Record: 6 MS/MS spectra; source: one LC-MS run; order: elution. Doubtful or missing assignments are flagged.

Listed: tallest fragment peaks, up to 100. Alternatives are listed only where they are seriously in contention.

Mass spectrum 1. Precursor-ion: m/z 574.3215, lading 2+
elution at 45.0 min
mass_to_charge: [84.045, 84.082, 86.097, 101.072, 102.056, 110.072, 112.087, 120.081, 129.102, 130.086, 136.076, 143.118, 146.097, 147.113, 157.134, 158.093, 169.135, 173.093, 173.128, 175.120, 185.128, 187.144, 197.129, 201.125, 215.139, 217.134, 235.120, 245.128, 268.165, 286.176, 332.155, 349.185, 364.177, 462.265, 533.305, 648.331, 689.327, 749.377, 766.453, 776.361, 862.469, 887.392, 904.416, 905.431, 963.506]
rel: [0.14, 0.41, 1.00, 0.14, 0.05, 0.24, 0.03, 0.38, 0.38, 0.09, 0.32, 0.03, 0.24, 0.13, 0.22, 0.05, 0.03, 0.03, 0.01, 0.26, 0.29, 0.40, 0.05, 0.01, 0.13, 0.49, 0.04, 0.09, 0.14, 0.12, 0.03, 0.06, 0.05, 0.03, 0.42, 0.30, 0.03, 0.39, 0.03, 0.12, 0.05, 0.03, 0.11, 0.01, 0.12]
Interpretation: LATLTN[Deamidated]AISSR (99%)
Calculated monoisotopic mass: 1146.6245 Da
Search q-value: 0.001
Protein's organism: Arabidopsis thaliana
Order not shown by the fragments: L1-A2
Assigned peaks: [(175.120, "y1"), (349.185, "y3"), (462.265, "y4"), (533.305, "y5"), (648.331, "y6"), (749.377, "y7"), (862.469, "y8"), (963.506, "y9"), (185.128, "b2"), (286.176, "b3"), (158.093, "y1-NH3"), (245.128, "y2-NH3"), (332.155, "y3-NH3"), (268.165, "b3-H2O"), (157.134, "a2"), (173.093, "int AT"), (173.128, "int IS-CO"), (187.144, "int TL-CO"), (197.129, "int TL-H2O"), (201.125, "int IS"), (215.139, "int TL"), (86.097, "immonium L/I"), (112.087, "immonium R-NH3")]

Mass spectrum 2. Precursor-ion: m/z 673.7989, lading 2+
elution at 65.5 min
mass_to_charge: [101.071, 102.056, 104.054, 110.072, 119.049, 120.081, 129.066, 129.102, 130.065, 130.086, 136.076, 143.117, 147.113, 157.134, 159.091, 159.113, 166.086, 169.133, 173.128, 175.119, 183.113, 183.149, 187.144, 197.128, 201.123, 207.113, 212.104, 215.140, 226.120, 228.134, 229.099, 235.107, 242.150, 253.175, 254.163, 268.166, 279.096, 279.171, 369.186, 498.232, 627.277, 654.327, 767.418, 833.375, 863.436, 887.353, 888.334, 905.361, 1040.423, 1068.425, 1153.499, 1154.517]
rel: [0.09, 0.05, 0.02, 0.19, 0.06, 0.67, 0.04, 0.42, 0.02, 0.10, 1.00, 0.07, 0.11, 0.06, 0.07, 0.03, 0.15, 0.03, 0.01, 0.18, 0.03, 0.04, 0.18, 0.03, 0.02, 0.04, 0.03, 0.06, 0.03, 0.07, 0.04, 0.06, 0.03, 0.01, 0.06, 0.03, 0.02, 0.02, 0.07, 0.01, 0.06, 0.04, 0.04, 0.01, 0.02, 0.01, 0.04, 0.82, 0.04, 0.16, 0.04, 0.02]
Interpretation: RPDEEYDYLF (99%)
Calculated monoisotopic mass: 1345.5826 Da
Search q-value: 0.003
Termini: one end was not made by the enzyme
Order not shown by the fragments: R1-P2, Y6-D7
Assigned peaks: [(166.086, "y1"), (279.171, "y2"), (254.163, "b2"), (369.186, "b3"), (498.232, "b4"), (627.277, "b5"), (905.361, "b7"), (1068.425, "b8"), (887.353, "b7-H2O"), (888.334, "b7-NH3"), (279.096, "int YD"), (102.056, "immonium E"), (120.081, "immonium F"), (136.076, "immonium Y")]

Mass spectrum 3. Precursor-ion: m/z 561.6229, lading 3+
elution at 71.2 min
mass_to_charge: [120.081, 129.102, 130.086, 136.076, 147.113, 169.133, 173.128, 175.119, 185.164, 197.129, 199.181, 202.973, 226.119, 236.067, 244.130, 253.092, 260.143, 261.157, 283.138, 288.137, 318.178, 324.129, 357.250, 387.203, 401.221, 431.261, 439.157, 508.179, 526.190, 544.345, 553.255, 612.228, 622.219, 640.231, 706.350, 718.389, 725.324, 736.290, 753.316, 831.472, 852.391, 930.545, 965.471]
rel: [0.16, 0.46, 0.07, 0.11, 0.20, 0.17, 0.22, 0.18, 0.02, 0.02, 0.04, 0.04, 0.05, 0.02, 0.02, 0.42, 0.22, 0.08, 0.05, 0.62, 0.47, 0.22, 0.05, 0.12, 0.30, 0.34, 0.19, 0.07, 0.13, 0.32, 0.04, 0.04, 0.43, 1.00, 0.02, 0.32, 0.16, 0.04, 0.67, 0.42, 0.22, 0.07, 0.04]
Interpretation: DHTDANVVIM[Carbamidomethyl]LVGNK (70%); or anything else (30%)
Assigned peaks: [(147.113, "y1"), (261.157, "y2"), (318.178, "y3"), (718.389, "y6"), (831.472, "y7"), (930.545, "y8"), (253.092, "b2"), (753.316, "b7"), (852.391, "b8"), (965.471, "b9"), (129.102, "y1-H2O"), (130.086, "y1-NH3"), (244.130, "y2-NH3"), (736.290, "b7-NH3"), (725.324, "a7"), (401.221, "int VIM[Carbamidomethyl]")]

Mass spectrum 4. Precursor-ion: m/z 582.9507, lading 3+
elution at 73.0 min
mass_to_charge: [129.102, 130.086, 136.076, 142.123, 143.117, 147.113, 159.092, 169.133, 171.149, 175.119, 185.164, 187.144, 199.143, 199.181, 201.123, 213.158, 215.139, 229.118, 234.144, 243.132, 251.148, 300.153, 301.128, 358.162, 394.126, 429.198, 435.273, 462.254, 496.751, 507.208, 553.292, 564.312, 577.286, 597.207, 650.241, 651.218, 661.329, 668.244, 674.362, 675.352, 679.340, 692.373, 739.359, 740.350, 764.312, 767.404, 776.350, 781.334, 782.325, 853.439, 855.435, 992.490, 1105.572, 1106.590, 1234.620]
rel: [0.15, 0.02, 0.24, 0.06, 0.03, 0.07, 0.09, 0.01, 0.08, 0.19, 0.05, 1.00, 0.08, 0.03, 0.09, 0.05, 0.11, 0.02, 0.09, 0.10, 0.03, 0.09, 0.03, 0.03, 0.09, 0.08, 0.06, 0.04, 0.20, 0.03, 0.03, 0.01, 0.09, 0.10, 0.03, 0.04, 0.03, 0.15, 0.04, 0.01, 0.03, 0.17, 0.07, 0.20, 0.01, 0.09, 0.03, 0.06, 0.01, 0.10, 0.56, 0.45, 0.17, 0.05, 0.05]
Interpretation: [Acetyl]-DNGMHALIIYDDLSK (90%)
Calculated monoisotopic mass: 1745.8294 Da
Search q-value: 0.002
Order not shown by the fragments: D1-H5, D12-L13
Assigned peaks: [(147.113, "y1"), (234.144, "y2"), (462.254, "y4"), (577.286, "y5"), (740.350, "y6"), (853.439, "y7"), (597.207, "b5"), (668.244, "b6"), (781.334, "b7"), (129.102, "y1-H2O"), (130.086, "y1-NH3"), (650.241, "b6-H2O"), (651.218, "b6-NH3"), (764.312, "b7-NH3"), (394.126, "int YDD"), (435.273, "int HALI"), (507.208, "int IYDD"), (136.076, "immonium Y")]

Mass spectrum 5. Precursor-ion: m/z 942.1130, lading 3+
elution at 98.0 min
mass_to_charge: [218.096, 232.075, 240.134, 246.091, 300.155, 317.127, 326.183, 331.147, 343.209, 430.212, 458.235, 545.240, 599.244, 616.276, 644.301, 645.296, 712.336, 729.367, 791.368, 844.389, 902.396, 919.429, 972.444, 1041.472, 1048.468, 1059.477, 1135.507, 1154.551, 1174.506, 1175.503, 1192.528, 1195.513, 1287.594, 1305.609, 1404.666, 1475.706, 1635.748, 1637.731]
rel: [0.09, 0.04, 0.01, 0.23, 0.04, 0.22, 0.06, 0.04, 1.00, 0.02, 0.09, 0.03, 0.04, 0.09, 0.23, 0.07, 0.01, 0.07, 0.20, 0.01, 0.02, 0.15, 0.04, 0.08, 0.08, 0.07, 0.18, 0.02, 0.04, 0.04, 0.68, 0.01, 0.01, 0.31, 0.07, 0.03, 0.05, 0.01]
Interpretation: NM[Oxidation]ALDALDQSIC[Carbamidomethyl]AVLGSEQFGEDPAR as its M+1 isotope (85%); or anything else (15%)
Calculated monoisotopic mass: 2822.2851 Da
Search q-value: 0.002
Order not shown by the fragments: N1-I11, G21-E22, P24-R26
Assigned peaks: [(343.209, "y3"), (458.235, "y4"), (644.301, "y6"), (791.368, "y7"), (919.429, "y8"), (1048.468, "y9"), (1135.507, "y10"), (1192.528, "y11"), (1305.609, "y12"), (1404.666, "y13"), (1475.706, "y14"), (1635.748, "y15"), (326.183, "y3-NH3"), (902.396, "y8-NH3"), (1174.506, "y11-H2O"), (1175.503, "y11-NH3"), (1287.594, "y12-H2O"), (232.075, "int C[Carbamidomethyl]A"), (300.155, "int ALD"), (331.147, "int C[Carbamidomethyl]AV")]

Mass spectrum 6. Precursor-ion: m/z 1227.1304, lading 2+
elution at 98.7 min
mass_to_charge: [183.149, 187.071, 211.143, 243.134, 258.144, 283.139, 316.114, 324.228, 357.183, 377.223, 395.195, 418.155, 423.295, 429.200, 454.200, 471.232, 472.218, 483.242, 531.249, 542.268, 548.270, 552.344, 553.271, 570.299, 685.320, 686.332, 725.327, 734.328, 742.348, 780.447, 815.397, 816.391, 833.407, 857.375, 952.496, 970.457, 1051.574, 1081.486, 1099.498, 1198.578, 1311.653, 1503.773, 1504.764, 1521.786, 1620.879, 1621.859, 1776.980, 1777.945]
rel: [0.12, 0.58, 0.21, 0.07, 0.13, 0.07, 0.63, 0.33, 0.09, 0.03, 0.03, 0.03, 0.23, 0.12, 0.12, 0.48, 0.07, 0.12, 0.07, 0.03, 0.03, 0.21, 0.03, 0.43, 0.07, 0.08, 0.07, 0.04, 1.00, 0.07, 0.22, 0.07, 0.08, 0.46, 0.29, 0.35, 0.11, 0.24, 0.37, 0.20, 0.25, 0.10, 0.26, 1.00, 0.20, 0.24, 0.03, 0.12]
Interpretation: GEELFTGVVPILVELDGDVNGH[Oxidation]K (75%); or anything else (25%)
Assigned peaks: [(357.183, "y3"), (471.232, "y4"), (570.299, "y5"), (685.320, "y6"), (742.348, "y7"), (857.375, "y8"), (970.457, "y9"), (1099.498, "y10"), (1198.578, "y11"), (1311.653, "y12"), (1521.786, "y14"), (1620.879, "y15"), (187.071, "b2"), (316.114, "b3"), (429.200, "b4"), (734.328, "b7"), (833.407, "b8"), (283.139, "y2-NH3"), (454.200, "y4-NH3"), (553.271, "y5-NH3"), (725.327, "y7-NH3"), (1081.486, "y10-H2O"), (1503.773, "y14-H2O"), (1504.764, "y14-NH3"), (815.397, "b8-H2O"), (183.149, "int PI-CO"), (211.143, "int PI"), (243.134, "int EL"), (258.144, "int TGV"), (324.228, "int PIL"), (423.295, "int VPIL")]

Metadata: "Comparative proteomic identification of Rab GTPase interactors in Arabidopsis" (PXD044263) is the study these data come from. The sample was obtained from Arabidopsis thaliana. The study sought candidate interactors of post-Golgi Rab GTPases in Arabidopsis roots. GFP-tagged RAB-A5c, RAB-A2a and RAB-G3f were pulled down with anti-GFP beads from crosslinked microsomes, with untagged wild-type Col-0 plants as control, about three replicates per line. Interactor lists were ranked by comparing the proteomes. Recorded for this sample: strain: Col-0; material: roots; treatment: naphthyl acetic acid; dose: 5 µM; time: 3 days after treatment (17 days growth); medium: 0.3x Murashige and Skoog, 1% sucrose, liquid; extract: anti-GFP co-immunoprecipitation of crosslinked microsomes. Proteins were subjected to digestion with trypsin. The mass spectrometer was Q Exactive.